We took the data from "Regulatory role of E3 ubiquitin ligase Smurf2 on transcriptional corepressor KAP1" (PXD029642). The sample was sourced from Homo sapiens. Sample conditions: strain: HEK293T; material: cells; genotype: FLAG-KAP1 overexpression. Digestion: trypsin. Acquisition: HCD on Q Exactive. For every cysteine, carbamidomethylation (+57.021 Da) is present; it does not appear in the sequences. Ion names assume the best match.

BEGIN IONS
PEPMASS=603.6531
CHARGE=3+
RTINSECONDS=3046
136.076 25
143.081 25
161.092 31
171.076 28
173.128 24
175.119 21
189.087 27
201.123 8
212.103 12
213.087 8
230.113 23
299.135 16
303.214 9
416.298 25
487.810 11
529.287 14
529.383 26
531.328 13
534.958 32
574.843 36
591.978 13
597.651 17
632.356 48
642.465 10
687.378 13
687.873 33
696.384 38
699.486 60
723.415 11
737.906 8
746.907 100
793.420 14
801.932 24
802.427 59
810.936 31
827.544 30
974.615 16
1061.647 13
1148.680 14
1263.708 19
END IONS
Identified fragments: 175.119 y1 +R, 303.214 y2 +K, 416.298 y3 +L, 529.383 y4 +I, 642.465 y5 +L, 699.486 y6 +G, 827.544 y7 +Q, 974.615 y8 +F, 487.810 y8²⁺, 1061.647 y9 +S, 531.328 y9²⁺, 1148.680 y10 +S, 574.843 y10²⁺, 1263.708 y11 +D, 632.356 y11²⁺, 696.384 y12²⁺ +Q, 746.907 y13²⁺ +T, 810.936 y14²⁺ +Q, 189.087 b2 +ST, 687.378 y12-H2O²⁺, 687.873 y12-NH3²⁺, 737.906 y13-H2O²⁺, 801.932 y14-H2O²⁺, 802.427 y14-NH3²⁺, 171.076 b2-H2O, 299.135 b3-H2O, 161.092 a2, 597.651 prec-H2O³⁺, 212.103 internal TQ-H2O, 230.113 internal TQ
Peptide candidates:
1. STQTQDSSFQGLILKR - 99%
Formula: C77H129N23O27
Monoisotopic mass: 1807.9428 Da
Share of listed intensity explained: 82%
Bonds covered: 14 of 15
Protein: Zinc finger protein 354A (ZNF354A, O60765)
Residues: 96-111